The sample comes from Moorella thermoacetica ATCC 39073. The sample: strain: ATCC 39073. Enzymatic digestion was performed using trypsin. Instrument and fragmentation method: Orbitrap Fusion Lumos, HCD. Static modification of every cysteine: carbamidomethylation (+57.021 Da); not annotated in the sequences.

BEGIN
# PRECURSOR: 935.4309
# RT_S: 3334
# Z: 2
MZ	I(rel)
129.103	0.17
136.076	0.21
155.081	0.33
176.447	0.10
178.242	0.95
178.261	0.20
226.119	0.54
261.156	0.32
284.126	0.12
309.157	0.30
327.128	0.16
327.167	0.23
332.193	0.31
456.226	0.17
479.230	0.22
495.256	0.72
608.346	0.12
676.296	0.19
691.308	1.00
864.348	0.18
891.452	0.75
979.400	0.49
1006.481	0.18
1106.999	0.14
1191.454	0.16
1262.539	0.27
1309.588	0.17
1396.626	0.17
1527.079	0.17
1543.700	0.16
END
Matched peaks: 261.156 (y2 +NK) | 332.193 (y3 +A) | 495.256 (y4 +Y) | 608.346 (y5 +I) | 891.452 (y8 +PDA) | 1006.481 (y9 +D) | 1309.588 (y12 +DTS) | 1396.626 (y13 +S) | 1543.700 (y14 +F) | 155.081 (b2 +PG) | 226.119 (b3 +A) | 327.167 (b4 +T) | 676.296 (b7 +FSD) | 979.400 (b10 +TSD) | 129.103 (y1-18) | 309.157 (b4-18) | 456.226 (b5-18) | 284.126 (int(PDA)) | 136.076 (imm(Y))
Peptide candidates:
  PGATFSDTSDPDAIYANK - very high, 99%
Formula: C81H120N20O31
Calculated monoisotopic mass: 1868.8428 Da
Bond coverage: 12 of 17
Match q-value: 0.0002
Cleavage: one end was not made by the enzyme